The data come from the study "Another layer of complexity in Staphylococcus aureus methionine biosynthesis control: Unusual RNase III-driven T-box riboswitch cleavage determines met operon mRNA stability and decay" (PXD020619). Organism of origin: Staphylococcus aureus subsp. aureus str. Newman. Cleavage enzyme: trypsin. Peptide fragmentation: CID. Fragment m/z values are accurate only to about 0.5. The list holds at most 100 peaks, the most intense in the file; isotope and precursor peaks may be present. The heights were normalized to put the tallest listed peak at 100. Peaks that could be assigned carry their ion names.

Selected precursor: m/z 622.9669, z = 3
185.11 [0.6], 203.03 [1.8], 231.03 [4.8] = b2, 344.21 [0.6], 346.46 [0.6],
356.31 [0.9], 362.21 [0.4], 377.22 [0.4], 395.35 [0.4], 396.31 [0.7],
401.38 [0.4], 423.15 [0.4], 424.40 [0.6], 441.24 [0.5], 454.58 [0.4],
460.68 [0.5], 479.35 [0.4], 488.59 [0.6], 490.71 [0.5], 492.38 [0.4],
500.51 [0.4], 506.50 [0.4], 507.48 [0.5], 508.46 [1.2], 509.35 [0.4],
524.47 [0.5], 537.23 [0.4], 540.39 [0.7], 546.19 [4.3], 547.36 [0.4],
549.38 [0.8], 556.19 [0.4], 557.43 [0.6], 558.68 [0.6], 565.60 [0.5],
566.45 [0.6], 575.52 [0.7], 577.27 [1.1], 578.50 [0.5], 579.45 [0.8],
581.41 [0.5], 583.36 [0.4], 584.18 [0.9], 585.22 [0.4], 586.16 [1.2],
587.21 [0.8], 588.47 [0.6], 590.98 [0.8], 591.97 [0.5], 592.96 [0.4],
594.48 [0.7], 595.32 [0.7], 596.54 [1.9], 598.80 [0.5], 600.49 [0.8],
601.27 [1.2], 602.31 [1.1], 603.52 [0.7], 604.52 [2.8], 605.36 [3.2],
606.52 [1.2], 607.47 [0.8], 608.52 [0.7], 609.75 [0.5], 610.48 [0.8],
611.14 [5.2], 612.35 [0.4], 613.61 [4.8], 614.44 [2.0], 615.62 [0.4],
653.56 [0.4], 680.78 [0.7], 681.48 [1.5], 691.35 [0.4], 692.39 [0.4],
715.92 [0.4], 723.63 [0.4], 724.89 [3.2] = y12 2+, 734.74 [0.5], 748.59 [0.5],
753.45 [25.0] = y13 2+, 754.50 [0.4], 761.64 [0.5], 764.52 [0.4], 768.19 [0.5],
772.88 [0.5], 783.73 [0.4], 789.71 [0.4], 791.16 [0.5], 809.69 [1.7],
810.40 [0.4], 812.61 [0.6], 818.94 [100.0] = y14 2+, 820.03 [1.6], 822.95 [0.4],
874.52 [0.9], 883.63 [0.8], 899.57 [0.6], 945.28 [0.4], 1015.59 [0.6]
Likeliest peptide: TEMGSNPTELDQVNR[Label:13C(6)15N(4)]R[Label:13C(6)15N(4)]
Certainty: high, 90%
Calculated mass: 1865.8805 Da
Explained intensity: 62%
Backbone bonds with an ion: 3 of 15
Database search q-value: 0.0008
Protein match: Chaperone protein ClpB (clpB, Q99VB5)
Residues: 402-417
Protein's organism: Staphylococcus aureus
Precursor neutral mass: 1865.879 Da
Order taken from the database: T1-E2, S5-R16